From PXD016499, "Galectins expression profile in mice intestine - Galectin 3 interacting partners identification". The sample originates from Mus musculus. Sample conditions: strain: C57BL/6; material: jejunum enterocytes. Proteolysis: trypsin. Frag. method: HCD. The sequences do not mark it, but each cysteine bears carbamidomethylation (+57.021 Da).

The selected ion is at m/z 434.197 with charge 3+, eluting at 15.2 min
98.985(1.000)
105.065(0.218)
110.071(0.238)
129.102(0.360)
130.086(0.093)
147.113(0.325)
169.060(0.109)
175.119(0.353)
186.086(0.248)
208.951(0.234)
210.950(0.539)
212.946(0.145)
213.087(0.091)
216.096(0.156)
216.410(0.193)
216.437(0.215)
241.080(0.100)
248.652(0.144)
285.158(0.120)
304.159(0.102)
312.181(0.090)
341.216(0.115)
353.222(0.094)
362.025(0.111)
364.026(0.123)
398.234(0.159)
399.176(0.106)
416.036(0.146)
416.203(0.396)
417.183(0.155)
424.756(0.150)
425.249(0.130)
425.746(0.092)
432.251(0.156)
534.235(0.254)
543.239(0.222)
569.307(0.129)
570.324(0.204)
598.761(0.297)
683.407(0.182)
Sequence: SQEEEEHKER (0.99)
Chemical formula: C51H81N17O23 | Monoisotopic mass: 1299.5691 Da | Matched intensity: 24% | Bond coverage: 5 of 9 | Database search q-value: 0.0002 | Order not shown by the fragments: S1-Q2
Assignments:
98.985(1.000) unassigned
105.065(0.218) unassigned
110.071(0.238) imm. H
129.102(0.360) unassigned
130.086(0.093) unassigned
147.113(0.325) unassigned
169.060(0.109) unassigned
175.119(0.353) y(1)
186.086(0.248) unassigned
208.951(0.234) unassigned
210.950(0.539) unassigned
212.946(0.145) unassigned
213.087(0.091) unassigned
216.096(0.156) b(2)
216.410(0.193) unassigned
216.437(0.215) unassigned
241.080(0.100) unassigned
248.652(0.144) unassigned
285.158(0.120) y(4)^2+
304.159(0.102) y(2)
312.181(0.090) unassigned
341.216(0.115) unassigned
353.222(0.094) unassigned
362.025(0.111) unassigned
364.026(0.123) unassigned
398.234(0.159) unassigned
399.176(0.106) unassigned
416.036(0.146) unassigned
416.203(0.396) unassigned
417.183(0.155) unassigned
424.756(0.150) unassigned
425.249(0.130) unassigned
425.746(0.092) unassigned
432.251(0.156) y(3)
534.235(0.254) y(8)-18^2+
543.239(0.222) y(8)^2+
569.307(0.129) y(4)
570.324(0.204) unassigned
598.761(0.297) y(9)-17^2+
683.407(0.182) unassigned